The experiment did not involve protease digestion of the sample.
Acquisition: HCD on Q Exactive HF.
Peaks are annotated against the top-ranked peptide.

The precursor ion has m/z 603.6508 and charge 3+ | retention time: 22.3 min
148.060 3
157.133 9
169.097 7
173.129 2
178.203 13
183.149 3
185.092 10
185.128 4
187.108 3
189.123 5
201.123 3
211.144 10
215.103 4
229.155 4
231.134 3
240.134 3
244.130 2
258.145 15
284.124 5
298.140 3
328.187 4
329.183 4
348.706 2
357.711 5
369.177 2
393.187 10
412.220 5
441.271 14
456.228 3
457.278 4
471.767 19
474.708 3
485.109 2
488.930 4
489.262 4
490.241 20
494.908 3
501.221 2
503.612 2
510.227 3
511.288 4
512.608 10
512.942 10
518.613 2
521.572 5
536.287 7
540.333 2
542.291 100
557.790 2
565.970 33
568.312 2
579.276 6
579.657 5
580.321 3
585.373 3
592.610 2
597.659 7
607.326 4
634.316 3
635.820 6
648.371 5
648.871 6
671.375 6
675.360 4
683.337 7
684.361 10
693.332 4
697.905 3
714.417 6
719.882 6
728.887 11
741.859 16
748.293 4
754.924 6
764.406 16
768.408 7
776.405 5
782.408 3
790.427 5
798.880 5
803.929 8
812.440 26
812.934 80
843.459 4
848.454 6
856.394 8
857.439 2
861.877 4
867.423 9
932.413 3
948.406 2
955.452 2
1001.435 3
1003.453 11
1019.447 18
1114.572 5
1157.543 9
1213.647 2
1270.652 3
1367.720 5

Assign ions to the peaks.
258.15 = y3; 329.18 = y4; 457.28 = y5; 585.37 = y6; 714.42 = y7; 357.71 = y7++; 843.46 = y8; 471.77 = y9++; 1114.57 = y11; 557.79 = y11++; 1213.65 = y12; 607.33 = y12++; 671.38 = y13++; 728.89 = y14++; 764.41 = y15++; 812.93 = y16++; 542.29 = y16+++; 848.45 = y17++; 565.97 = y17+++; 185.09 = b2; 867.42 = b9; 776.41 = b15++; 240.13 = y3-H2O; 348.71 = y7-H2O++; 719.88 = y14-H2O++; 803.93 = y16-H2O++; 579.28 = b6-NH3; 284.12 = internal PAD; 412.22 = internal PADK; 511.29 = internal PADKV; 568.31 = internal PADKVG

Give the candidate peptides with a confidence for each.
{"[+42.0106]-AAPADKVGDVEEKKAPAA": "confident, 99%"}